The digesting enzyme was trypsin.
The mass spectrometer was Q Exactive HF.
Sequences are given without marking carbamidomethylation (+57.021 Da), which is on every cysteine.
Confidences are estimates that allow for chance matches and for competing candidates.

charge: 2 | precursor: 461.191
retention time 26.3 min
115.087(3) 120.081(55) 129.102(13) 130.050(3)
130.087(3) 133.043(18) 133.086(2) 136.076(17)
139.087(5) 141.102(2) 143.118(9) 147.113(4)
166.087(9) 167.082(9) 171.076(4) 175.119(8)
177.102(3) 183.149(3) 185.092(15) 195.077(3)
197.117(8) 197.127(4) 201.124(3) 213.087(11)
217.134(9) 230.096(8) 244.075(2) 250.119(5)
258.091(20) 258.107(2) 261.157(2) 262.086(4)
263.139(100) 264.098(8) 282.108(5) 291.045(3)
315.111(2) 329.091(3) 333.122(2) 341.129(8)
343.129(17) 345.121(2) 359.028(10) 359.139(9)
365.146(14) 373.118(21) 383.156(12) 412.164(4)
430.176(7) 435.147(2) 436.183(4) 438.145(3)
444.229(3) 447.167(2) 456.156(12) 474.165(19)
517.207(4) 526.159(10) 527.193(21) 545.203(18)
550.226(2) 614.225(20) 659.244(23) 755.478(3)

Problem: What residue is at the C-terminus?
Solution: Phenylalanine, F.

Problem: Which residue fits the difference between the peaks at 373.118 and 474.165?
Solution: Gap 101.047: threonine (T), residue mass 101.048.

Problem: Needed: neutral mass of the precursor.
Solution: In daltons, 920.367, from (m/z − 1.00728) × 2.

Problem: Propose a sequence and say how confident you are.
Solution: DPCTANPF - 0.99

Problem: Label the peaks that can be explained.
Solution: {"imm F": 120.08, "imm C(cam)": 133.04, "y1": 166.09, "a2": 185.09, "b2-H2O": 195.08, "b2": 213.09, "internal PC-CO": 230.10, "internal CT-H2O": 244.08, "internal PC": 258.09, "internal CT": 262.09, "y2": 263.14, "internal CTA-H2O": 315.11, "internal CTA": 333.12, "internal PCT-H2O": 341.13, "a3": 345.12, "internal PCT": 359.14, "b3": 373.12, "internal PCTA": 430.18, "internal CTAN": 447.17, "b4-H2O": 456.16, "b4": 474.17, "a5": 517.21, "b5-H2O": 527.19, "b5": 545.20, "b6": 659.24}

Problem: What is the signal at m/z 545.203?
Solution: The identity of the m/z 545.203 peak is b5: the first 5 residues (DPCTA), charge 1+.

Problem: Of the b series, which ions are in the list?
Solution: b2, b3, b4, b5 and b6.